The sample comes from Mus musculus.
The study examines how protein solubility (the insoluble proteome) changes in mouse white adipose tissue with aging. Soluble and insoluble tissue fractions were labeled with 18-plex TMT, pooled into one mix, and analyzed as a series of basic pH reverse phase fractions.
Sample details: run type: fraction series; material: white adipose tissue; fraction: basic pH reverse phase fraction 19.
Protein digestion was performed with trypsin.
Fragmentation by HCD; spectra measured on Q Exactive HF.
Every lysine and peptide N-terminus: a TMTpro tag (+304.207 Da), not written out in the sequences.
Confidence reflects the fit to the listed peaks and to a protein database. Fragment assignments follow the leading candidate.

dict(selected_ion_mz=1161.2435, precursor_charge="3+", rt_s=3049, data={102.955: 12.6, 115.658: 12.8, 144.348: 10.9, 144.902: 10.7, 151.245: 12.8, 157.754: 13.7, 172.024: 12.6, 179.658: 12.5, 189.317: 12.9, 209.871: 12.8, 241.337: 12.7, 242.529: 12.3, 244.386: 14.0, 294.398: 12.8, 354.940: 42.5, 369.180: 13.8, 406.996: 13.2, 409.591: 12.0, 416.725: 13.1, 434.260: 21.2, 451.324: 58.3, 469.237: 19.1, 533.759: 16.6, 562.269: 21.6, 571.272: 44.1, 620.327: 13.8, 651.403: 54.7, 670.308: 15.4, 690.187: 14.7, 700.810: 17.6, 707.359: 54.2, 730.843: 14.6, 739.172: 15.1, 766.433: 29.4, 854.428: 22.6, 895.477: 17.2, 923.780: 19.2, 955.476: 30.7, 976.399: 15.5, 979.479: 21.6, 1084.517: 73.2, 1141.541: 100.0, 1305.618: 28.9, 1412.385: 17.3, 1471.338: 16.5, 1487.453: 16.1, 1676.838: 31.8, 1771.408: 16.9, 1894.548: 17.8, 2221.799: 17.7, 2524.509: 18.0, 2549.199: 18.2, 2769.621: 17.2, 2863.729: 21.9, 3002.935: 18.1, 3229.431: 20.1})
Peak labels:
- b1, 434.260
- y1, 451.324
- b3, 620.327
- y3, 651.403
- b4, 707.359
- y4, 766.433
- b5, 854.428
- y5, 895.477
- b6, 955.476
- b7, 1084.517
- b8, 1141.541
- y14-CH4SO, 1676.838
Candidate sequences:
1) EEGSFTEGLSEASLPSGLM[+15.9949]EGSAEDAEK | probable, 90%
Modified residues: oxidation on M19
Formula: C134[13C]14H235N31[15N]4O58S
Calculated monoisotopic mass: 3480.6587 Da
Error: +14.3 ppm
Backbone bonds with an ion: 11 of 27
Protein match: Caveolae-associated protein 2 (Cavin2, Q63918)
Protein's organism: Mus musculus
Measured neutral mass: 3480.709 Da
Order not fixed by the main ion series: E2-G3, L9-A23, A26-E27